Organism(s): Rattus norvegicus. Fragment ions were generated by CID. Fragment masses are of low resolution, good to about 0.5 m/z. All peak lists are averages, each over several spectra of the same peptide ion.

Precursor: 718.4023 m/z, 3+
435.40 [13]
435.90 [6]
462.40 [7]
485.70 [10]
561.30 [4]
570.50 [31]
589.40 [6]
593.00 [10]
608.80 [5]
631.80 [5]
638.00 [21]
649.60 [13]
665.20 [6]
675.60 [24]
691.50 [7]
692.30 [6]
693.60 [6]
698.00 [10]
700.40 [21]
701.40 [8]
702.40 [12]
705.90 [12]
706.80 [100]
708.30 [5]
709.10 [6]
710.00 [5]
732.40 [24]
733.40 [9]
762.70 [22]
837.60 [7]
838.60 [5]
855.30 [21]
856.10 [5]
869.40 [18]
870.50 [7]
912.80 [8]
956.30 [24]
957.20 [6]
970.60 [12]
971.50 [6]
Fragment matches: y8²⁺ (435.40); y4 (462.40); b9²⁺ or y9²⁺ (485.70); y5 (561.30); y16³⁺ (570.50); y18³⁺ (638.00); y12²⁺ (649.60); y6 (675.60); y13²⁺ (705.90); y7 (732.40); y7 isotope (733.40); y14²⁺ (762.70); y16²⁺ (855.30); y8 (869.40); y8 isotope (870.50); y17²⁺ (912.80); y18²⁺ (956.30); y9 (970.60); y9 isotope (971.50)
Candidate: ELSDGKLILTLTHGNVVSTR
Conf.: very high
Mods: none
Elemental formula: C93H161N27O31
Monoisotopic mass: 2152.1852 Da
Matched intensity: 54%
Bond coverage: 12 of 19
Protein's organism: Rattus norvegicus